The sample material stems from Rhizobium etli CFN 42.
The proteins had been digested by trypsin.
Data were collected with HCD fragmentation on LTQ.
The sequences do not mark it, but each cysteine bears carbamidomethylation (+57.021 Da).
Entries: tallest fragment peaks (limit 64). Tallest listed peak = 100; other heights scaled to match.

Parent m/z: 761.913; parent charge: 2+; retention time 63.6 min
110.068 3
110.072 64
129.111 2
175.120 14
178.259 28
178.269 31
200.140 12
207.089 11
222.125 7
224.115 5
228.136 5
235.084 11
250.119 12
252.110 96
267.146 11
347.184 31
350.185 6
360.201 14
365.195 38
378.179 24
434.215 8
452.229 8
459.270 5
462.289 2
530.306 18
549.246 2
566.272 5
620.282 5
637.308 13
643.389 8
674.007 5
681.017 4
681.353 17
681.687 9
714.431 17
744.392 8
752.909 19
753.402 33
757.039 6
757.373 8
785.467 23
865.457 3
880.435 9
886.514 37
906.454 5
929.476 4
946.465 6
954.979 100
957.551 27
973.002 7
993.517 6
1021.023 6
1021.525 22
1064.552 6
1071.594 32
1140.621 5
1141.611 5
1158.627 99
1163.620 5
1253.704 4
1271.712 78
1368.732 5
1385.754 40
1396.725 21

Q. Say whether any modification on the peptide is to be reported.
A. No, none.

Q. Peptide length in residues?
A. Residues: 15.

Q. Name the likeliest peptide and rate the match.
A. HNISNATAAIAVANR
Posterior probability: 0.99

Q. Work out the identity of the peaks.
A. 175.120 = y1 +R; 360.201 = y3 +AN; 459.270 = y4 +V; 530.306 = y5 +A; 643.389 = y6 +I; 714.431 = y7 +A; 785.467 = y8 +A; 886.514 = y9 +T; 957.551 = y10 +A; 1071.594 = y11 +N; 1158.627 = y12 +S; 1271.712 = y13 +I; 1385.754 = y14 +N; 252.110 = b2 +HN; 365.195 = b3 +I; 452.229 = b4 +S; 566.272 = b5 +N; 637.308 = b6 +A; 880.435 = b9 +TAA; 993.517 = b10 +I; 1064.552 = b11 +A; 1163.620 = b12 +V; 1140.621 = y12-18; 1141.611 = y12-17; 1253.704 = y13-18; 1368.732 = y14-17; 235.084 = b2-17; 347.184 = b3-18; 434.215 = b4-18; 549.246 = b5-17; 620.282 = b6-17; 224.115 = a2; 752.909 = prec-18^2+; 753.402 = prec-17^2+; 200.140 = internal-NI-28; 228.136 = internal-NI; 110.072 = immonium H